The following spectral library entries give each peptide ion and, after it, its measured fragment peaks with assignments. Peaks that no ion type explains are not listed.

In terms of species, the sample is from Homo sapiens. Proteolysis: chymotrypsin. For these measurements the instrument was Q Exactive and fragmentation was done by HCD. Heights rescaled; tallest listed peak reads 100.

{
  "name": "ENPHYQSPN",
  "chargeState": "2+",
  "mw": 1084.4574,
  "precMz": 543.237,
  "mass_to_charge": [133.06, 136.08, 185.09, 212.10, 213.09, 226.08, 230.11, 235.12, 244.09, 317.15, 450.21, 460.19, 478.21, 526.24, 613.27, 623.25, 641.27, 751.31, 752.30, 769.32, 838.35, 839.34, 842.38, 856.35],
  "rel_int": [10.8, 3.8, 7.3, 5.6, 24.6, 12.7, 100.0, 10.3, 7.0, 13.4, 3.9, 9.5, 7.4, 5.8, 13.5, 9.3, 8.1, 11.4, 4.6, 10.0, 23.1, 9.9, 7.0, 15.5],
  "ann": ["y_1", "immonium Y", "internal-SP", "y_2-H2O", "y_2-NH3", "b_2-H2O", "y_2", "internal-PH", "b_2", "y_3", "a_4", "b_4-H2O", "b_4", "internal-PHYQ", "a_5", "b_5-H2O", "b_5", "b_6-H2O", "b_6-NH3", "b_6", "b_7-H2O", "b_7-NH3", "y_7", "b_7"]
}
Confidence in the match: confident, 99%

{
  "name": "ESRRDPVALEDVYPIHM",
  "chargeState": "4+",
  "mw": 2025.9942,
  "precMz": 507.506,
  "mass_to_charge": [136.08, 150.06, 197.13, 213.09, 243.13, 249.13, 251.15, 263.14, 269.11, 272.13, 287.12, 322.66, 330.66, 348.20, 400.20, 420.72, 456.24, 479.24, 497.25, 511.27, 512.78, 577.30, 625.32, 625.81, 634.81, 644.31, 660.32, 675.34, 675.84, 684.35, 765.88],
  "rel_int": [49.4, 1.7, 1.3, 4.0, 1.1, 6.1, 2.0, 1.9, 3.4, 1.4, 28.8, 4.4, 2.6, 5.3, 3.7, 1.4, 5.6, 1.8, 24.4, 2.0, 8.2, 9.8, 4.5, 6.7, 100.0, 4.6, 9.6, 1.3, 1.4, 25.7, 1.2],
  "ann": ["immonium Y", "y_1", "internal-PV", "internal-DP", "internal-LE", "y_4++", "internal-IH", "internal-VY", "y_2-H2O", "internal-RD", "y_2", "b_5++", "y_5++", "internal-PIH", "y_3", "b_7++", "b_8++", "y_4-H2O", "y_4", "internal-YPIH", "b_9++", "b_10++", "internal-PVALED", "b_11-H2O++", "b_11++", "b_5", "y_5", "b_12-H2O++", "b_12-H2O++ 13C", "b_12++", "b_13++"]
}
Confidence in the match: confident, 99%

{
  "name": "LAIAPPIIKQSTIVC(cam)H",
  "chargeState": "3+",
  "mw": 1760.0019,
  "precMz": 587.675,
  "mass_to_charge": [156.08, 157.13, 185.13, 256.17, 298.21, 316.11, 415.18, 421.28, 648.36, 696.89, 732.41, 972.50, 1295.72],
  "rel_int": [41.2, 41.5, 54.2, 8.3, 20.9, 29.9, 8.8, 7.7, 19.0, 100.0, 17.9, 10.3, 10.6],
  "ann": ["y_1", "a_2", "b_2", "internal-AIA", "b_3", "y_2", "y_3", "internal-PPII", "y_11++", "y_12++", "y_13++", "y_8", "y_11"]
}
Confidence in the match: confident, 99%

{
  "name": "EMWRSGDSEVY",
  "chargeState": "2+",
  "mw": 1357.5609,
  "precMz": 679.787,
  "mass_to_charge": [136.08, 159.09, 182.08, 199.07, 217.08, 233.10, 281.15, 466.19, 585.26, 603.27, 844.34, 845.33, 862.35, 931.37, 949.38, 1050.43, 1060.42, 1078.43, 1098.48, 1149.50, 1177.49],
  "rel_int": [31.4, 11.7, 49.7, 8.5, 8.7, 10.8, 13.8, 3.6, 7.1, 4.4, 14.4, 5.8, 16.4, 12.3, 10.1, 18.3, 22.3, 100.0, 6.1, 11.3, 14.9],
  "ann": ["immonium Y", "immonium W", "y_1", "internal-SE-H2O", "internal-SE", "a_2", "y_2", "b_8-H2O++", "b_4-H2O", "b_4", "b_7-H2O", "b_7-NH3", "b_7", "b_8-H2O", "b_8", "a_9", "b_9-H2O", "b_9", "y_9", "a_10", "b_10"]
}
Confidence in the match: confident, 99%